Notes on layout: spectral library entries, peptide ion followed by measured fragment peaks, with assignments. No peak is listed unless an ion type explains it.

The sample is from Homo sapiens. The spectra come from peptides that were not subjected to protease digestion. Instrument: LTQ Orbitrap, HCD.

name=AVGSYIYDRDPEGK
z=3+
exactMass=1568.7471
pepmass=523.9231
# Ion m/z	Height	ion
129.102	36	y1-H2O
136.075	35	immonium Y
143.117	100	a2
147.112	8	y1
171.112	26	b2
186.123	4	y2-H2O
204.133	30	y2
290.112	20	GSY-H2O internal
308.122	11	GSY internal
430.228	56	y4
546.766	10	y9^2
628.298	11	y10^2
663.306	6	y11-NH3^2
671.811	6	y11^2
691.320	7	y12-H2O^2
700.325	75	y12^2
816.383	9	y7
961.430	5	y8-H2O
979.444	38	y8
1092.528	11	y9
$$$$
Probability: 0.99